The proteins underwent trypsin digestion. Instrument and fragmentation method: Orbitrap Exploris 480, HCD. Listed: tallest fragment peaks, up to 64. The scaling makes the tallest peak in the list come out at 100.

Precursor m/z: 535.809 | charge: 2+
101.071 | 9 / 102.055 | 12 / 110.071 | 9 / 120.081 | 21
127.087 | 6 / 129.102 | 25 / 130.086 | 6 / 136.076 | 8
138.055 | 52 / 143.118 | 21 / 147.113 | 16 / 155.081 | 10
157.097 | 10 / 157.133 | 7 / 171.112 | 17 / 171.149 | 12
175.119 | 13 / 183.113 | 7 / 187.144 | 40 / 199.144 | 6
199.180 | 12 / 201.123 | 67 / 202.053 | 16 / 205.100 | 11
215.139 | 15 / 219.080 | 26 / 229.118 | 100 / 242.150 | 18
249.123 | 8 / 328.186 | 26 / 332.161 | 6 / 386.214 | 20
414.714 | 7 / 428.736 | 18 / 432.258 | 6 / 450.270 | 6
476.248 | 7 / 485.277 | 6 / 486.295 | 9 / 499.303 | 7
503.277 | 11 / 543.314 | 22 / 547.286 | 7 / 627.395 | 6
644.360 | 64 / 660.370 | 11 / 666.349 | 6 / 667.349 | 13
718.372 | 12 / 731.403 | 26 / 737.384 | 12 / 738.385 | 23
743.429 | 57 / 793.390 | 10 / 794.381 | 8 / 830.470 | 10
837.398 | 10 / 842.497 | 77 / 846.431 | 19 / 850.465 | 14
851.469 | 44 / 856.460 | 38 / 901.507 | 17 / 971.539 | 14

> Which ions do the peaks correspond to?
y1 147.113; y4 486.295; y5 543.314; y6 644.360; y7 743.429; y8 842.497; y9 971.539; b2 229.118; b3 328.186; y1-H2O 129.102; y1-NH3 130.086; a2 201.123; imm(E) 102.055

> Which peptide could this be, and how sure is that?
1) VEVVTGPLEK | near certain, 99%
Likely co-fragmented peptide: AM(ox)LATDGFVK (2+, m/z 534.77): b2 219.080; b3 332.161; y4 450.270; y6 666.349; y7 737.384; y8 850.465